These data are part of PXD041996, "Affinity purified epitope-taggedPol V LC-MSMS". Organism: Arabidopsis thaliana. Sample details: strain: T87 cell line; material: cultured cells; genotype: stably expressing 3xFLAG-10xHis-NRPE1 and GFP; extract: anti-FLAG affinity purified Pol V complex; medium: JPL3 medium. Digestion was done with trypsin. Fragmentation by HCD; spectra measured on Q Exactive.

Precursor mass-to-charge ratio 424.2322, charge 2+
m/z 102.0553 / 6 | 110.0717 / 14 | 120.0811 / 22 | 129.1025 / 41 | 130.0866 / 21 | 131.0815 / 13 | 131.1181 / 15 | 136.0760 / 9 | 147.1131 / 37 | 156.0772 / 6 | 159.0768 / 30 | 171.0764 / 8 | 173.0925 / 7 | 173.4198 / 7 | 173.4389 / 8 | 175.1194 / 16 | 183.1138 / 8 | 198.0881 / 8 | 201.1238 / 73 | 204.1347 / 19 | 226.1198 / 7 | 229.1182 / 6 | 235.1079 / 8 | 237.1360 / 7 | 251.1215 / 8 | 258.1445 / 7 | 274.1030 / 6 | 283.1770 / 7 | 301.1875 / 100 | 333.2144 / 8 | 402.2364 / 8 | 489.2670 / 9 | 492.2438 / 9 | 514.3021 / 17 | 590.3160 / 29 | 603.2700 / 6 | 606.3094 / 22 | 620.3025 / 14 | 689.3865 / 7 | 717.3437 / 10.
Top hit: TGVTSTPGK
Estimated confidence: near certain
Molecular formula: C35H62N10O14 | Matched intensity: 61% | Bonds covered: 7 of 8 | Stretches of unproven order: T1-G2
Matched peaks:
m/z 102.0553 / 6 "n/a" | 110.0717 / 14 "n/a" | 120.0811 / 22 "n/a" | 129.1025 / 41 "y1-H2O" | 130.0866 / 21 "y1-NH3" | 131.0815 / 13 "a2" | 131.1181 / 15 "n/a" | 136.0760 / 9 "n/a" | 147.1131 / 37 "y1" | 156.0772 / 6 "n/a" | 159.0768 / 30 "b2" | 171.0764 / 8 "n/a" | 173.0925 / 7 "n/a" | 173.4198 / 7 "n/a" | 173.4389 / 8 "n/a" | 175.1194 / 16 "n/a" | 183.1138 / 8 "int. VT-H2O" | 198.0881 / 8 "n/a" | 201.1238 / 73 "int. VT" | 204.1347 / 19 "y2" | 226.1198 / 7 "n/a" | 229.1182 / 6 "n/a" | 235.1079 / 8 "n/a" | 237.1360 / 7 "n/a" | 251.1215 / 8 "n/a" | 258.1445 / 7 "b3" | 274.1030 / 6 "n/a" | 283.1770 / 7 "y3-H2O" | 301.1875 / 100 "y3" | 333.2144 / 8 "n/a" | 402.2364 / 8 "y4" | 489.2670 / 9 "y5" | 492.2438 / 9 "n/a" | 514.3021 / 17 "n/a" | 590.3160 / 29 "y6" | 603.2700 / 6 "n/a" | 606.3094 / 22 "n/a" | 620.3025 / 14 "n/a" | 689.3865 / 7 "y7" | 717.3437 / 10 "n/a".